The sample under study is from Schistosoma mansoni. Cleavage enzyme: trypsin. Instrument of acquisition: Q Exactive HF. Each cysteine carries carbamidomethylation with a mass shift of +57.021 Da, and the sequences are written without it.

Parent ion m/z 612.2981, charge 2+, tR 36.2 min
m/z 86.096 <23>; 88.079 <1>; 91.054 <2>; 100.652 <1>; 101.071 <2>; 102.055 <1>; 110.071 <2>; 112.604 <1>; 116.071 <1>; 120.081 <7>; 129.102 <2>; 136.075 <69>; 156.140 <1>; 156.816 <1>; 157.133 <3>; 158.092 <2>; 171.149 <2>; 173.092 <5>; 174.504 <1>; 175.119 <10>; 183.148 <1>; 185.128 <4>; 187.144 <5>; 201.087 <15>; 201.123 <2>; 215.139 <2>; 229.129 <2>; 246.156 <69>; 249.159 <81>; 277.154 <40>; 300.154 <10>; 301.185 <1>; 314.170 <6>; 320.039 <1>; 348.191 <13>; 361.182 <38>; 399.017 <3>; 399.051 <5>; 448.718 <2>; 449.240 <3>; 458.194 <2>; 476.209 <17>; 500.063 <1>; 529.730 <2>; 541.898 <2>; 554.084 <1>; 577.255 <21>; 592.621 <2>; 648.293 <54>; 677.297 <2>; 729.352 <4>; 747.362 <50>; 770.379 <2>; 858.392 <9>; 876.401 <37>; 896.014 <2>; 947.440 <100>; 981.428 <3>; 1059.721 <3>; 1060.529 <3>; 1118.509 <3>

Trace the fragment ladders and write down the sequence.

The neutral mass is 1222.582 Da for the 2+ precursor at m/z 612.2981.

y ions read from the C-terminal end; the starting point is water plus a proton (19.018):
y1 175.119: +156.101 = R
y2 246.156: +71.037 = A
y3 361.182: +115.026 = D
y4 476.209: +115.027 = D
y5 577.255: +101.046 = T
y6 648.293: +71.038 = A
y7 747.362: +99.069 = V
y8 876.401: +129.039 = E
y9 947.440: +71.039 = A
y10 1060.529: +113.089 = L/I
Difference between MH+ and the last y ion: 163.06 = Y

The b series goes from the N-terminus, and its starting value is a proton (1.007):
b2 277.154: +276.147 = a gap (could be L/I + Y, in either order)
b3 348.191: +71.037 = A

Peptide match YLAEVATDDAR; calc. mass 1222.583 Da. These steps cannot tell L from I.

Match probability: 0.99
Annotation: 175.12 (y1); 246.16 (y2); 361.18 (y3); 476.21 (y4); 577.26 (y5); 648.29 (y6); 747.36 (y7); 876.40 (y8); 947.44 (y9); 1060.53 (y10); 277.15 (b2); 348.19 (b3); 158.09 (y1-NH3); 229.13 (y2-NH3); 458.19 (y4-H2O); 729.35 (y7-H2O); 858.39 (y8-H2O); 249.16 (a2); 157.13 (int LA-CO); 173.09 (int AT); 185.13 (int LA); 201.09 (int AE); 300.15 (int AEV); 314.17 (int LAE); 86.10 (imm L/I); 102.06 (imm E); 136.08 (imm Y)